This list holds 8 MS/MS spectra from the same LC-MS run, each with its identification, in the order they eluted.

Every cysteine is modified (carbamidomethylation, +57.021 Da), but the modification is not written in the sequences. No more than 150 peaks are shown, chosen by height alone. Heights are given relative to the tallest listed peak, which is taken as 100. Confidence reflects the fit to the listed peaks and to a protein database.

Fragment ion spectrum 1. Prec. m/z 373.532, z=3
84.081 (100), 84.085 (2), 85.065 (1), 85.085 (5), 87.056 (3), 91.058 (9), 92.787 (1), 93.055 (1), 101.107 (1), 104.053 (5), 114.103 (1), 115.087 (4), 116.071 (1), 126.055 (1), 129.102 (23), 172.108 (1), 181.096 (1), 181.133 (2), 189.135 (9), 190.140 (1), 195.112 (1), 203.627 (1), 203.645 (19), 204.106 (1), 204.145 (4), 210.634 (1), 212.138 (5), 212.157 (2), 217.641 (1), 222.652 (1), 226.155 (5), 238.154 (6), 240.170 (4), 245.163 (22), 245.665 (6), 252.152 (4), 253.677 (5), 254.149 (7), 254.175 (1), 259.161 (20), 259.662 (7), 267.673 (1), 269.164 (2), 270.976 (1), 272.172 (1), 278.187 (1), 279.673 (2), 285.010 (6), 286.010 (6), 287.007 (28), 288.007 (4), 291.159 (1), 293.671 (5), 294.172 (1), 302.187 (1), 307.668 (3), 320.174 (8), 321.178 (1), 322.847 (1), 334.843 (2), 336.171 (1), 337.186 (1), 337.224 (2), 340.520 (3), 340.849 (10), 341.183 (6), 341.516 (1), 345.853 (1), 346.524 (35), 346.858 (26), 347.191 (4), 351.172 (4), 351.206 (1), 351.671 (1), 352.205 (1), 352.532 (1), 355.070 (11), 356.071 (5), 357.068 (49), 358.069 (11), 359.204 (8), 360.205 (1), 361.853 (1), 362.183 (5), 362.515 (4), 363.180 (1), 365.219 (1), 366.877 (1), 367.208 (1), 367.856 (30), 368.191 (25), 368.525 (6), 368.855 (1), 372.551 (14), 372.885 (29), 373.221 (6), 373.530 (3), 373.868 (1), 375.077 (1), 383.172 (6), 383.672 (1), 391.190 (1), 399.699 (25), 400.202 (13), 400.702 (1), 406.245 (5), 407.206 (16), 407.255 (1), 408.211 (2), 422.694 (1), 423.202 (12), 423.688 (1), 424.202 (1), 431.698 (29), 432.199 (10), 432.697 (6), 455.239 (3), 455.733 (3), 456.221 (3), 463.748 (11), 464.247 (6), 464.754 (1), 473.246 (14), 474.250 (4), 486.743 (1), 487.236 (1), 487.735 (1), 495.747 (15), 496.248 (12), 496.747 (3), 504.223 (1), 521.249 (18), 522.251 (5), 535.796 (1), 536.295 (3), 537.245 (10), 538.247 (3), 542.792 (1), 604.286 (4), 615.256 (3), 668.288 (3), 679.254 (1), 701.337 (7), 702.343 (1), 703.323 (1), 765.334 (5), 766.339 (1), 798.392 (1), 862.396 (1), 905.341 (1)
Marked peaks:
189.135 y1
320.174 y2
407.206 y3
204.106 y3^2
521.249 y4
668.288 y5
765.334 y6
383.172 y6^2
862.396 y7
431.698 y7^2
495.747 y8^2
129.102 b2^2
226.155 b4^2
172.108 y1-17
504.223 y4-17
604.286 y5-64
701.337 y6-64
351.172 y6-64^2
798.392 y7-64
399.699 y7-64^2
422.694 y7-18^2
463.748 y8-64^2
486.743 y8-18^2
487.236 y8-17^2
240.170 b2-17
337.224 b3-17
217.641 b4-17^2
291.159 b5-17^2
101.107 a1
367.856 p-17^3
373.530 p^3
84.081 immonium K-17
87.056 immonium N
104.053 immonium M
85.085 immonium K-17 iso1
190.140 y1 iso1
321.178 y2 iso1
351.671 y6-64^2 iso1
368.191 p-17^3 iso1
368.525 p-17^3 iso2
373.868 p^3 iso1
383.672 y6^2 iso1
400.202 y7-64^2 iso1
400.702 y7-64^2 iso2
408.211 y3 iso1
432.199 y7^2 iso1
432.697 y7^2 iso2
464.247 y8-64^2 iso1
487.735 y8-17^2 iso1
496.248 y8^2 iso1
496.747 y8^2 iso2
522.251 y4 iso1
702.343 y6-64 iso1
766.339 y6 iso1
Proposed sequence: KKPPM(+15.99)NSMR(+14.02) - 0.99
Calculated monoisotopic mass: 1117.5736 Da
Bonds covered: 8 of 8
Residues whose order the peaks leave open: none

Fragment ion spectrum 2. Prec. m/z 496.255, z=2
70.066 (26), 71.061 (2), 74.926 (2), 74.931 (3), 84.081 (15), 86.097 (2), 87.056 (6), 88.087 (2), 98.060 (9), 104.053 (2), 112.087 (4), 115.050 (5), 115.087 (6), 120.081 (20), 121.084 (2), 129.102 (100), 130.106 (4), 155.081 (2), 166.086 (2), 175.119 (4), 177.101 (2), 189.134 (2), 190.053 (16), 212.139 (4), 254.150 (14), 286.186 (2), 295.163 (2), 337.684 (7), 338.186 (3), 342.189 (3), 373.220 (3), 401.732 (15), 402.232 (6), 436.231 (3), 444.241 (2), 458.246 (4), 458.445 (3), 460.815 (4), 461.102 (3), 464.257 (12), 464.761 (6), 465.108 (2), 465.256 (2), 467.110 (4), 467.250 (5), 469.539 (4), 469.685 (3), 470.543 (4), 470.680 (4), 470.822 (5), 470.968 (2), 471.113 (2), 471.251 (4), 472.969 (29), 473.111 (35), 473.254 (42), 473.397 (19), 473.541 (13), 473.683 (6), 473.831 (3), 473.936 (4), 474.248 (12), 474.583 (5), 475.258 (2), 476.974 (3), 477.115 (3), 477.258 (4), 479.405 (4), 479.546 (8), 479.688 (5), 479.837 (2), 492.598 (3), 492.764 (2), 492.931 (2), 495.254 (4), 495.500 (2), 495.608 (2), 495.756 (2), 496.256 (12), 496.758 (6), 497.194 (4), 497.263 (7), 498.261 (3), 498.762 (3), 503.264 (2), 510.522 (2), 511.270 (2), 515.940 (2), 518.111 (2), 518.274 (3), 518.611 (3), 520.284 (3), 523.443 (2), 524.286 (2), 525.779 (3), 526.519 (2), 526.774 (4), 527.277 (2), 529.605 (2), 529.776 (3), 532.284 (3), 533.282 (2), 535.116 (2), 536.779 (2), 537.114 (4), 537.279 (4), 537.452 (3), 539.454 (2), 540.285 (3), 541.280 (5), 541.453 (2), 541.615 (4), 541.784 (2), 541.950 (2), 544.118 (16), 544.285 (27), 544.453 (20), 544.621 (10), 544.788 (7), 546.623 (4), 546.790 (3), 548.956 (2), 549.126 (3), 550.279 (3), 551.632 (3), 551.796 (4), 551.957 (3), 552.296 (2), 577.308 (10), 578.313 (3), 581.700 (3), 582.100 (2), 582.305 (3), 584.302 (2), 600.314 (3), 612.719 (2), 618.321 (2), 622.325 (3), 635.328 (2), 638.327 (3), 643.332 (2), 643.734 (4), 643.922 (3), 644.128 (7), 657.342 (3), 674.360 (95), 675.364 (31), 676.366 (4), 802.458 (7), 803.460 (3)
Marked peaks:
189.134 y1
286.186 y2
373.220 y3
520.284 y4
577.308 y5
674.360 y6
337.684 y6^2
802.458 y7
401.732 y7^2
190.053 b1
503.264 y4-17
657.342 y6-17
254.150 b2-64
464.257 p-64^2
496.256 p^2
70.066 immonium P
84.081 immonium K-17
104.053 immonium M
120.081 immonium F
121.084 immonium F iso1
338.186 y6^2 iso1
402.232 y7^2 iso1
464.761 p-64^2 iso1
496.758 p^2 iso1
497.263 p^2 iso2
578.313 y5 iso1
675.364 y6 iso1
676.366 y6 iso2
803.460 y7 iso1
Proposed sequence: (+42.01)-M(+15.99)KPGFSPR(+14.02) - 0.99
Calculated monoisotopic mass: 990.4957 Da
Bonds covered: 7 of 7
Residues whose order the peaks leave open: none

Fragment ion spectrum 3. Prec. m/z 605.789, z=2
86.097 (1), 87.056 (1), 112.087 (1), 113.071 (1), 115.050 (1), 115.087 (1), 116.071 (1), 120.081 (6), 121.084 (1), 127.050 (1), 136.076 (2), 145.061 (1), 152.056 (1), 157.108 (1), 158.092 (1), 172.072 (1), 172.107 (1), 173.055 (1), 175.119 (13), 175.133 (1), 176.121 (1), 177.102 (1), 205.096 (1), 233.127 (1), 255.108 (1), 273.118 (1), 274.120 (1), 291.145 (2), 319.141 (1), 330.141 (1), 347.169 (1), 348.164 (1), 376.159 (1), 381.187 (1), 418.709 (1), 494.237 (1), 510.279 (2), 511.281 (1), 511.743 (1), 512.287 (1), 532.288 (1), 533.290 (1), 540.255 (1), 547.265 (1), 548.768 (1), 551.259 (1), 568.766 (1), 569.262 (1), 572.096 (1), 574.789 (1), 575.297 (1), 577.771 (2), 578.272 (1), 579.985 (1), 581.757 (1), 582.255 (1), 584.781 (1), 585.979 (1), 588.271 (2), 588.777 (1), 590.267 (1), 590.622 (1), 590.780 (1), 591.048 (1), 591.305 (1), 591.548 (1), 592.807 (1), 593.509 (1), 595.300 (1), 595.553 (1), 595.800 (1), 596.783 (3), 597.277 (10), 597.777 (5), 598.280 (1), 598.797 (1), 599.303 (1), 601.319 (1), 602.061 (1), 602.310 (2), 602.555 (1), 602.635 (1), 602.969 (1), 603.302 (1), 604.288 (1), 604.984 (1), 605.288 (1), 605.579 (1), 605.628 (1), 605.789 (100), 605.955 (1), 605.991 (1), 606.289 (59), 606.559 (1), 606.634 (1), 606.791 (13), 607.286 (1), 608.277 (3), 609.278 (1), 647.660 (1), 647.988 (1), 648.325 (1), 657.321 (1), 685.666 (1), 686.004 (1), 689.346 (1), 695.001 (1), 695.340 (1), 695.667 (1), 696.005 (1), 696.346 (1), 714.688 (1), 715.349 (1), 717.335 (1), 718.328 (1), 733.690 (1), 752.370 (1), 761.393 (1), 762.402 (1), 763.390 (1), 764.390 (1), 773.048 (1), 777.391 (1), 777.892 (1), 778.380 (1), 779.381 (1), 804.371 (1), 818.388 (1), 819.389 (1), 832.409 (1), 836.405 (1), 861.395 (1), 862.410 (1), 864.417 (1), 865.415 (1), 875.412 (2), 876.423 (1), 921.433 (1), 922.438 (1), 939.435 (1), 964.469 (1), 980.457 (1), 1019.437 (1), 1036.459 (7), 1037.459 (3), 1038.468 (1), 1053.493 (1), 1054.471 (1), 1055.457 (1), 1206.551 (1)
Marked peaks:
175.119 y1
347.169 y3
494.237 y4
551.259 y5
608.277 y6
548.768 y11^2
115.050 b2
172.072 b3
319.141 b4
376.159 b5
603.302 b7
717.335 b9
864.417 b10
921.433 b11
1036.459 b12
157.108 y1-18
158.092 y1-17
273.118 y2-17
330.141 y3-17
590.267 y6-18
381.187 y7-17^2
818.388 y8-17
875.412 y9-17
511.743 y10-17^2
540.255 y11-17^2
568.766 y12-17^2
1019.437 b12-17
87.056 a2
291.145 a4
348.164 a5
689.346 a9
596.783 p-18^2
597.277 p-17^2
605.789 p^2
145.061 int. GD-28
173.055 int. GD
177.102 int. GF-28
205.096 int. GF
112.087 immonium R-17
120.081 immonium F
121.084 immonium F iso1
176.121 y1 iso1
569.262 y12-17^2 iso1
597.777 p-17^2 iso1
598.280 p-17^2 iso2
606.289 p^2 iso1
606.791 p^2 iso2
609.278 y6 iso1
819.389 y8-17 iso1
865.415 b10 iso1
922.438 b11 iso1
1037.459 b12 iso1
1038.468 b12 iso2
Proposed sequence: GGGFGGR(+14.02)GGFGDR - 0.99
Calculated monoisotopic mass: 1209.5639 Da
Bonds covered: 10 of 12
Residues whose order the peaks leave open: G6-R7

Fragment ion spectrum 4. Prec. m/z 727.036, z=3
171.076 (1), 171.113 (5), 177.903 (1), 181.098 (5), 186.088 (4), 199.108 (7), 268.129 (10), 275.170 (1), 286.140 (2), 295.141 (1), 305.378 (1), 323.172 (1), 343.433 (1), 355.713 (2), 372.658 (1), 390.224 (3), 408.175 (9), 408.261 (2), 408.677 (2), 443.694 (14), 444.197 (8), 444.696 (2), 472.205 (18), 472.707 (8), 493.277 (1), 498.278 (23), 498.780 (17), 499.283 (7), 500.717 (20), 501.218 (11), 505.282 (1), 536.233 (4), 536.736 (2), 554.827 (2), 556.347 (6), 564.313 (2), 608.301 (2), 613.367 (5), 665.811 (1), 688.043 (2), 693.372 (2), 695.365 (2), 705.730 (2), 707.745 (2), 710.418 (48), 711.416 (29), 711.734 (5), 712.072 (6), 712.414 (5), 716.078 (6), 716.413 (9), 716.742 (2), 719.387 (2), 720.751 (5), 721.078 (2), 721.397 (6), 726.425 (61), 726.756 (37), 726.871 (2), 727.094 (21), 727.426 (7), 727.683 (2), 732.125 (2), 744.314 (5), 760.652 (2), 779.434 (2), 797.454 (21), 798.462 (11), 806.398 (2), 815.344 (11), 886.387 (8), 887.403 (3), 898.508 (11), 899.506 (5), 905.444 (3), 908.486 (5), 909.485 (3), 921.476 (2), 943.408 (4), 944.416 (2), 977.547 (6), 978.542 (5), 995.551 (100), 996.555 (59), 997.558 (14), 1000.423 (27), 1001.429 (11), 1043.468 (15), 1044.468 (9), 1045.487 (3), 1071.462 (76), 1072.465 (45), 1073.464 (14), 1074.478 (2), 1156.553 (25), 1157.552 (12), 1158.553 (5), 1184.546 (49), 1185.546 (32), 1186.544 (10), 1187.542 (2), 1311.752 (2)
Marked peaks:
275.170 y3
556.347 y6
613.367 y7
710.418 y8
355.713 y8^2
797.454 y9
898.508 y10
995.551 y11
498.278 y11^2
554.827 y12^2
744.314 b7
372.658 b7^2
815.344 b8
408.175 b8^2
886.387 b9
443.694 b9^2
943.408 b10
472.205 b10^2
1000.423 b11
500.717 b11^2
1071.462 b12
536.233 b12^2
1184.546 b13
779.434 y9-18
390.224 y9-18^2
977.547 y11-18
1043.468 a12
1156.553 a13
171.113 int. LG
181.098 int. PT-18
186.088 int. GGA
199.108 int. PT
268.129 int. PTS-18
286.140 int. PTS
323.172 int. PGPA
493.277 int. PGPALG
408.677 b8^2 iso1
444.197 b9^2 iso1
444.696 b9^2 iso2
472.707 b10^2 iso1
498.780 y11^2 iso1
499.283 y11^2 iso2
501.218 b11^2 iso1
536.736 b12^2 iso1
711.416 y8 iso1
712.414 y8 iso2
798.462 y9 iso1
899.506 y10 iso1
944.416 b10 iso1
978.542 y11-18 iso1
996.555 y11 iso1
997.558 y11 iso2
1001.429 b11 iso1
1044.468 a12 iso1
1072.465 b12 iso1
1073.464 b12 iso2
1157.552 a13 iso1
1158.553 a13 iso2
1185.546 b13 iso1
1186.544 b13 iso2
1187.542 b13 iso3
Proposed sequence: (+42.01)-AECGR(+14.02)GGAAGGALPTSPGPALGAK - 0.99
Calculated monoisotopic mass: 2178.0852 Da
Bonds covered: 13 of 23
Residues whose order the peaks leave open: A1-G7, P19-L21, G22-K24

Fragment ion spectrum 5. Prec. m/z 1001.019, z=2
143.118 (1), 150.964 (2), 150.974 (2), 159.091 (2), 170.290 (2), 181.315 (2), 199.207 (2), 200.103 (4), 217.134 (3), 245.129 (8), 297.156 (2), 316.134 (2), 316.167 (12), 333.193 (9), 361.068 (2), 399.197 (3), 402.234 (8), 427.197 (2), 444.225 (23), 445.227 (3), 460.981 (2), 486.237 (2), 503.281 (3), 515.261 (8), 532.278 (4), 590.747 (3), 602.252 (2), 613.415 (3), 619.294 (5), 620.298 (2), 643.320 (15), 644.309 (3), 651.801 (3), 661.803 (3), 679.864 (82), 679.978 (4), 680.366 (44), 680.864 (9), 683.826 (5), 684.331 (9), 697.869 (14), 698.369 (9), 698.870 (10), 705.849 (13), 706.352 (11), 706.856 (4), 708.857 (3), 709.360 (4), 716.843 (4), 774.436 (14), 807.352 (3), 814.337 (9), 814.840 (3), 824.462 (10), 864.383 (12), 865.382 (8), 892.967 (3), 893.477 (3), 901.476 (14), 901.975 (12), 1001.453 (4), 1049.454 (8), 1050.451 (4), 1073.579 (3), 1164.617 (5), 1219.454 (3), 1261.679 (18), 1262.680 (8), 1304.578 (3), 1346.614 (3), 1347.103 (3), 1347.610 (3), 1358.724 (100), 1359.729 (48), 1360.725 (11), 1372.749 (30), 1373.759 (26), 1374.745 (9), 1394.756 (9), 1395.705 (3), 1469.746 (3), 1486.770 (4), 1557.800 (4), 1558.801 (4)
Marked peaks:
824.462 y8
1164.617 y11
1261.679 y12
1358.724 y13
679.864 y13^2
1486.770 y14
901.476 y17^2
200.103 b2
297.156 b3
444.225 b4
515.261 b5
643.320 b6
1469.746 y14-17
892.967 y17-17^2
427.197 b4-17
217.134 int. PF-28
245.129 int. PF
316.167 int. PFA
159.091 immonium W
445.227 b4 iso1
680.366 y13^2 iso1
680.864 y13^2 iso2
901.975 y17^2 iso1
1262.680 y12 iso1
1359.729 y13 iso1
1360.725 y13 iso2
Proposed sequence: AQPFAQPPGPWPLSSPGPR(+14.02) - 0.90
Calculated monoisotopic mass: 2000.0268 Da
Bonds covered: 8 of 18
Residues whose order the peaks leave open: A1-Q2, G9-W11, P12-R19

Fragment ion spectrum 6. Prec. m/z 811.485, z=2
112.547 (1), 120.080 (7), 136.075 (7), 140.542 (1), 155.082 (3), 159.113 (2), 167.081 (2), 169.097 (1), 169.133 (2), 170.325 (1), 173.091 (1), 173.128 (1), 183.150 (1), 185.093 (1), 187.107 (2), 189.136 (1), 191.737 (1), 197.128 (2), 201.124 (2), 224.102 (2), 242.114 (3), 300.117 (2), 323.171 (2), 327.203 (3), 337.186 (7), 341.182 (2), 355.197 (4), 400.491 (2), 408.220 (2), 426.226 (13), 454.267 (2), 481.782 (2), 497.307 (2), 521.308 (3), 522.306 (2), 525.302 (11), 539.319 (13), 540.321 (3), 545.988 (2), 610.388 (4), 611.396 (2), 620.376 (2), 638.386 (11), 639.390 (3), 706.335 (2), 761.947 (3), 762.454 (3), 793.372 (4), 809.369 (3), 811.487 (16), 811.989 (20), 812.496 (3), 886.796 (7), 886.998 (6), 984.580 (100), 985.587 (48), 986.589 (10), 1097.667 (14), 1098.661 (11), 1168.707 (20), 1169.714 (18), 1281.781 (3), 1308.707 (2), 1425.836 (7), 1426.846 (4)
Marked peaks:
189.136 y1
984.580 y9
1097.667 y10
1168.707 y11
1281.781 y12
1425.836 y14
761.947 y15^2
197.128 b2
341.182 b4
454.267 b5
525.302 b6
638.386 b7
323.171 b4-18
620.376 b7-18
169.133 a2
497.307 a6
610.388 a7
811.487 p^2
155.082 int. PG
159.113 int. VS-28
169.097 int. VS-18
173.128 int. SI-28
187.107 int. VS
201.124 int. SI
224.102 int. PGS-18
242.114 int. PGS
355.197 int. PGSI
539.319 int. PVQTL
540.321 int. PVQTL iso1
611.396 a7 iso1
639.390 b7 iso1
762.454 y15^2 iso1
811.989 p^2 iso1
812.496 p^2 iso2
985.587 y9 iso1
986.589 y9 iso2
1098.661 y10 iso1
1169.714 y11 iso1
1426.846 y14 iso1
Proposed sequence: VPGSIALPVQTLVSAR(+14.02) - 0.90
Calculated monoisotopic mass: 1620.9563 Da
Bonds covered: 7 of 15
Residues whose order the peaks leave open: G3-S4, P8-A15

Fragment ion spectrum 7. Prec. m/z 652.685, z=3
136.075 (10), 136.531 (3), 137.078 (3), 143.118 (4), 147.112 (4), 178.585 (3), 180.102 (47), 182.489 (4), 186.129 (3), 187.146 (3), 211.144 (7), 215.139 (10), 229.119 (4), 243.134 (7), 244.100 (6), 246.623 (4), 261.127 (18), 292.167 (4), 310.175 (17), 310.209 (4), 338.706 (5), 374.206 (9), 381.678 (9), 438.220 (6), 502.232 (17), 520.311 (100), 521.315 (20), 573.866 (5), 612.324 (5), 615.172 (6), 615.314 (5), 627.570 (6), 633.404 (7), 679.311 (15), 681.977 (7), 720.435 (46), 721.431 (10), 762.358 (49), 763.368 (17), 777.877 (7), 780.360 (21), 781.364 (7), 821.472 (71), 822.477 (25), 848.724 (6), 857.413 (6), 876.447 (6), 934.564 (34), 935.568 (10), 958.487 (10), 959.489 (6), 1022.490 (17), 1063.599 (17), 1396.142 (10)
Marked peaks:
147.112 y1
310.175 y2
520.311 y4
633.404 y5
720.435 y6
821.472 y7
934.564 y8
1063.599 y9
261.127 b2
679.311 b6
780.360 b7
1022.490 b9
292.167 y2-18
615.314 b6-64
762.358 b7-18
958.487 b9-64
187.146 int. TL-28
211.144 int. IP
215.139 int. TL
243.134 int. LE
374.206 int. PLY
136.075 immonium Y
137.078 immonium Y iso1
521.315 y4 iso1
763.368 b7-18 iso1
781.364 b7 iso1
822.477 y7 iso1
935.568 y8 iso1
959.489 b9-64 iso1
Proposed sequence: LM(+15.99)PGTYTLEITSIPLYK - 0.99
Calculated monoisotopic mass: 1955.0326 Da
Bonds covered: 11 of 16
Residues whose order the peaks leave open: L1-M2, P3-Y6, P14-L15

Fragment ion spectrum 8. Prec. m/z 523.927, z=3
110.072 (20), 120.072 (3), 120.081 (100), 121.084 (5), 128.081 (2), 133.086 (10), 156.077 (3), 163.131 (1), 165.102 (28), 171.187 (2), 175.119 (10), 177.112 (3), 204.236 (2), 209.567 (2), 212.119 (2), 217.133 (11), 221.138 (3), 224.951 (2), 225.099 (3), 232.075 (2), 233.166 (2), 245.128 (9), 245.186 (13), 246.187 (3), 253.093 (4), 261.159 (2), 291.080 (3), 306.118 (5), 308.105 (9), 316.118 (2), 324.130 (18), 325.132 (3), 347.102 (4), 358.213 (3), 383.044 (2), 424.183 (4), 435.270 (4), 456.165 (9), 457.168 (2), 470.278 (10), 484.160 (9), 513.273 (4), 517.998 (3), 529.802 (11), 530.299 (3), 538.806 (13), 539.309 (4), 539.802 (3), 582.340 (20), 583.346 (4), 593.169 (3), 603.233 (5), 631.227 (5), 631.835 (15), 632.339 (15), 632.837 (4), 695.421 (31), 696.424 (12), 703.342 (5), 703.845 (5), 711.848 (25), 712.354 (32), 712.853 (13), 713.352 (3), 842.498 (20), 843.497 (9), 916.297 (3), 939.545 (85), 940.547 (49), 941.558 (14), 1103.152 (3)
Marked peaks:
175.119 y1
435.270 y3
582.340 y4
695.421 y5
842.498 y6
939.545 y7
470.278 y7^2
538.806 y8^2
631.835 y10^2
711.848 y11^2
308.105 b2
631.227 b5
316.118 b5^2
703.342 y11-17^2
603.233 a5
217.133 int. PF-28
225.099 int. DH-28
232.075 int. CA
233.166 int. FL-28
245.128 int. PF
253.093 int. DH
261.159 int. FL
324.130 int. ADH
347.102 int. CAD
358.213 int. PFL
484.160 int. CADH
110.072 immonium H
120.081 immonium F
121.084 immonium F iso1
325.132 int. ADH iso1
539.309 y8^2 iso1
583.346 y4 iso1
632.339 y10^2 iso1
632.837 y10^2 iso2
696.424 y5 iso1
703.845 y11-17^2 iso1
712.354 y11^2 iso1
712.853 y11^2 iso2
713.352 y11^2 iso3
843.497 y6 iso1
940.547 y7 iso1
941.558 y7 iso2
Proposed sequence: FCADHPFLFFIR - 0.99
Calculated monoisotopic mass: 1568.7598 Da
Bonds covered: 9 of 11
Residues whose order the peaks leave open: A3-D4, F10-I11

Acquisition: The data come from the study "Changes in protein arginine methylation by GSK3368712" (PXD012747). In terms of species, the sample is from Homo sapiens. Digestion protease: trypsin. Fragmentation by HCD.